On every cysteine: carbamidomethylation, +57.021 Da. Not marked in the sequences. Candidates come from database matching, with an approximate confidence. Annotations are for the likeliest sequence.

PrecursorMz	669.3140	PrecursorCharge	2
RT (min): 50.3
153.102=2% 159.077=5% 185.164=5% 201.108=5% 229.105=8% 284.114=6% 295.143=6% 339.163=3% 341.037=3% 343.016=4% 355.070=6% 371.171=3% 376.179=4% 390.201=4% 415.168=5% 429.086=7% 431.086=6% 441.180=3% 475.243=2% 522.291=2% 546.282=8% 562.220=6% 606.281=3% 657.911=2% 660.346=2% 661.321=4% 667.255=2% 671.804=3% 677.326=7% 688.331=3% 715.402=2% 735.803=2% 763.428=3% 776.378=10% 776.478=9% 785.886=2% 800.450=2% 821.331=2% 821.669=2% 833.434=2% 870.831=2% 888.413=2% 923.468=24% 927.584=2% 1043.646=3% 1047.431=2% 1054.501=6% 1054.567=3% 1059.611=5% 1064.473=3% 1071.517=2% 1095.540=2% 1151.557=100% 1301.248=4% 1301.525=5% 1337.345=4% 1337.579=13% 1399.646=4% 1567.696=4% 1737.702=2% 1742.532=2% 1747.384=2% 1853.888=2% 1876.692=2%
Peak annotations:
1151.557  y10
923.468  y8
546.282  y5
677.326  y6
1054.501  y9
415.168  b4
159.077  a2
390.201  y3
339.163  y6++
Best candidate: DAPMFVMGVNEK
Assignment confidence: very high, 99%
Modified residues: none
Monoisotopic mass: 1336.6155 Da
Error: -1.6 ppm
Intensity explained: 44%
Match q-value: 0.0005
Measured neutral mass: 1336.613 Da
Order taken from the database: D1-A2, F5-V6, G8-V9, N10-K12

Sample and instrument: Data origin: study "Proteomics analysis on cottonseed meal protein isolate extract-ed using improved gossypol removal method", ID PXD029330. Organism: Gossypium hirsutum. Sample conditions: material: cottonseed meal protein isolate; treatment: gossypol removal (phosphoric acid in ethanol). Enzyme used for proteolysis: trypsin. Instrument: TripleTOF 6600.